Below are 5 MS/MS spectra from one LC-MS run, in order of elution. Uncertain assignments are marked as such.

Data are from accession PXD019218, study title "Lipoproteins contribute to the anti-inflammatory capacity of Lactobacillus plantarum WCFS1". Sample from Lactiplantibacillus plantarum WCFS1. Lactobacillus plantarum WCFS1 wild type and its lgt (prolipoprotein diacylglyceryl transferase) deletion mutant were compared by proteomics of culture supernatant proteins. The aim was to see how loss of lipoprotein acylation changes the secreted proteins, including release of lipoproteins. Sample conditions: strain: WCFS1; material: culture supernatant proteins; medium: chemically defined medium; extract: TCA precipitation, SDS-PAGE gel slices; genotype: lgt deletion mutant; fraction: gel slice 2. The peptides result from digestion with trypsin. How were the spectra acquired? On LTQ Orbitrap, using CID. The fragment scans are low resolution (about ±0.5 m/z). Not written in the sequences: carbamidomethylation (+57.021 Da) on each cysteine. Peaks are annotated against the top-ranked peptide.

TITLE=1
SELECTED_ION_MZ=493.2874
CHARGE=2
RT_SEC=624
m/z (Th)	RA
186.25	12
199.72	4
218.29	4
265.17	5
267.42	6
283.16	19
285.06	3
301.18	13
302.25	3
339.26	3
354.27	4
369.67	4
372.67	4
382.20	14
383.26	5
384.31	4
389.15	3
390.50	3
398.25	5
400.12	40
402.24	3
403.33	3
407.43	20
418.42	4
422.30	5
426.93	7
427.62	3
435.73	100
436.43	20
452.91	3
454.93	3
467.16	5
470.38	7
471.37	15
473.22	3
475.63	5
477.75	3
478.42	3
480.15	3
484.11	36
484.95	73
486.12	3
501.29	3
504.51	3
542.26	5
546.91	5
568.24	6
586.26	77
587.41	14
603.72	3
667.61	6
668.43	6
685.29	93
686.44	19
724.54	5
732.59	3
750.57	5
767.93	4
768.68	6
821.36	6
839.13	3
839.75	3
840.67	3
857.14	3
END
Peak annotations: 586.26 (y6) | 685.29 (y7 +V) | 407.43 (y8++ +K) | 435.73 (y9++ +G) | 301.18 (b3 +N(+0.98)GK) | 400.12 (b4 +V) | 501.29 (b5 +T) | 568.24 (y6-H2O) | 283.16 (b3-H2O) | 382.20 (b4-H2O) | 821.36 (b9-H2O) | 484.11 (precursor-H2O++) | 587.41 (y6 13C) | 686.44 (y7 13C)
Sequences that fit:
1) N(+0.98)GKVTPGIAK (very likely)
Elemental formula: C43H76N12O14
Share of listed intensity explained: 60%
From protein: Oligopeptide ABC transporter, substrate binding protein (oppA, F9UN51)

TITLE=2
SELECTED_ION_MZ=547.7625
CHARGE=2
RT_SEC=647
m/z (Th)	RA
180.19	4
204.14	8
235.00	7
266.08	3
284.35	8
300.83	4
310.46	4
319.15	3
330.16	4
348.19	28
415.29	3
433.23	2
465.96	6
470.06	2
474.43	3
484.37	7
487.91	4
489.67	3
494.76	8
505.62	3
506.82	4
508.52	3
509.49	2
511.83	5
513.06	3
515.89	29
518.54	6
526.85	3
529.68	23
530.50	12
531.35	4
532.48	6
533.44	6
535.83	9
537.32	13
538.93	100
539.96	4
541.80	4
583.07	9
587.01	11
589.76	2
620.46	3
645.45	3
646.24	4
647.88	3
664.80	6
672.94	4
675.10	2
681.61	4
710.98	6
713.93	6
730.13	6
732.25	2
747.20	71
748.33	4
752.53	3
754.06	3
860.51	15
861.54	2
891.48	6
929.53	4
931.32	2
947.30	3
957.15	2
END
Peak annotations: 204.14 (y2 +GK) | 319.15 (y3 +N(+0.98)) | 433.23 (y4 +N) | 646.24 (y6 +VN) | 747.20 (y7 +T) | 860.51 (y8 +I) | 235.00 (b2 +M(+15.99)S) | 348.19 (b3 +I) | 891.48 (b8) | 415.29 (y4-H2O) | 929.53 (y9-H2O) | 330.16 (b3-H2O) | 931.32 (b9-NH3) | 538.93 (precursor-H2O++) | 748.33 (y7 13C) | 861.54 (y8 13C)
Sequences that fit:
1) M(+15.99)SITVNNN(+0.98)GK (very likely)
Elemental formula: C43H75N13O18S
Share of listed intensity explained: 49%
From protein: Lipoprotein, FMN-binding protein (lp_1070, F9UMN8)

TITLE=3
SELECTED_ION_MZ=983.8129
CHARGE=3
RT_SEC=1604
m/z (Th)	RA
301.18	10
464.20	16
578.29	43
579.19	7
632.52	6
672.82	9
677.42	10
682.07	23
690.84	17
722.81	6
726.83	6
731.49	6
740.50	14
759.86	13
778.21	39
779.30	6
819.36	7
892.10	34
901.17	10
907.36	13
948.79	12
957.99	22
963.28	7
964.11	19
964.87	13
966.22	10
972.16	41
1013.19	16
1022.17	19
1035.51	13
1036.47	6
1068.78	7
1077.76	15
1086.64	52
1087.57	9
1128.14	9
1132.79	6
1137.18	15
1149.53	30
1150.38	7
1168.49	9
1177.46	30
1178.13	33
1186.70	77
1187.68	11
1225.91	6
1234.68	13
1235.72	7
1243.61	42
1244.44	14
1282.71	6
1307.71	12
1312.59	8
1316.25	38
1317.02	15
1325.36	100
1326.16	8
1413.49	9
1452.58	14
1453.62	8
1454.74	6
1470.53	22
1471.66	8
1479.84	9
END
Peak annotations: 301.18 (y3 +N(-17.03)GK) | 464.20 (y4 +Y) | 578.29 (y5 +N) | 677.42 (y6 +V) | 778.21 (y7 +T) | 907.36 (y8 +E) | 1035.51 (y10 +AG) | 1149.53 (y11 +N) | 1312.59 (y12 +Y) | 1413.49 (y13 +T) | 1470.53 (y14 +G) | 690.84 (b14++) | 1479.84 (b15 +V) | 740.50 (b15++) | 901.17 (b18++ +GTY) | 957.99 (b19++ +N) | 1086.64 (b22++ +AGE) | 1137.18 (b23++ +T) | 1186.70 (b24++ +V) | 1243.61 (b25++ +N) | 1325.36 (b26++ +Y) | 1452.58 (y14-H2O) | 726.83 (y14-H2O++) | 731.49 (b15-H2O++) | 759.86 (b16-H2O++) | 892.10 (b18-H2O++) | 948.79 (b19-H2O++) | 1128.14 (b23-H2O++) | 1177.46 (b24-H2O++) | 1234.68 (b25-H2O++) | 1316.25 (b26-H2O++) | 964.11 (y9 or y19++) | 1022.17 (b21++ or b10) | 579.19 (y5 13C) | 779.30 (y7 13C) | 1036.47 (y10 13C) | 1150.38 (y11 13C) | 1453.62 (y14-H2O 13C) | 1471.66 (y14 13C)
Sequences that fit:
1) TTTIHNAPDATSAVVGTYNAGETVNYN(-17.03)GK (likely)

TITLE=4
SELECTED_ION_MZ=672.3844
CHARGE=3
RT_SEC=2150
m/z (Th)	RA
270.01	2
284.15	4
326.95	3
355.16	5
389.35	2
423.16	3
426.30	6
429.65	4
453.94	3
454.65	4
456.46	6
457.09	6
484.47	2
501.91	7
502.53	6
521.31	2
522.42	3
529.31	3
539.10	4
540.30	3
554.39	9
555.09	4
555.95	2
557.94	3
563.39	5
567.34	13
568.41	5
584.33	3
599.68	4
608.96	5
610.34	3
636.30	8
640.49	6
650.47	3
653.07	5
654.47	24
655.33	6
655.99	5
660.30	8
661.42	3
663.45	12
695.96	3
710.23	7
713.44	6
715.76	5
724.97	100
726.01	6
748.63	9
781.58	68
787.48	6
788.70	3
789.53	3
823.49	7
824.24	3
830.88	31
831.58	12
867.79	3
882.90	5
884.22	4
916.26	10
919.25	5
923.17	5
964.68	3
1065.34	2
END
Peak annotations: 781.58 (y14++) | 830.88 (y15++ +V) | 554.39 (y15+++) | 916.26 (y17++ +GL) | 355.16 (b4) | 567.34 (b6 +VI) | 660.30 (b13++)
Sequences that fit:
1) ALGLVIPELN(+0.98)GKLQGHAQR (likely)

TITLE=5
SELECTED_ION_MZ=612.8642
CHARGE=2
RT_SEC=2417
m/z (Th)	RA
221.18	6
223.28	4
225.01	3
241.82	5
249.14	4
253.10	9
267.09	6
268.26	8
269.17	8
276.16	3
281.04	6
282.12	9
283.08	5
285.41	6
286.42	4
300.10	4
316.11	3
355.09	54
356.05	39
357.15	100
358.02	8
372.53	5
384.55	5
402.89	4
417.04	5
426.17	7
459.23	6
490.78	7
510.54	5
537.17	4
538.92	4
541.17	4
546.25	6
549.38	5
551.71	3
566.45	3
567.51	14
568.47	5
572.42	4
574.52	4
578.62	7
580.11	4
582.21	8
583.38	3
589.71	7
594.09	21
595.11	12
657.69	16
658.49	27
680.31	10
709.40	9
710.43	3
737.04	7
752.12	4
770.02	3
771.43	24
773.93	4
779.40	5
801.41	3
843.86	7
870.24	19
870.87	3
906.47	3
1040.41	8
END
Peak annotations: 658.49 (y6) | 771.43 (y7 +I) | 870.24 (y8 +V) | 1040.41 (y10 +GL) | 355.09 (b4) | 567.51 (b6 +VI) | 906.47 (b9 +PEL) | 549.38 (b6-H2O) | 426.17 (a5) | 568.47 (b6 13C)
Sequences that fit:
1) ALGLVIPELN(+0.98)GK (very likely)
Elemental formula: C56H97N13O17
Share of listed intensity explained: 27%
From protein: Glyceraldehyde-3-phosphate dehydrogenase (gapB, F9UM10)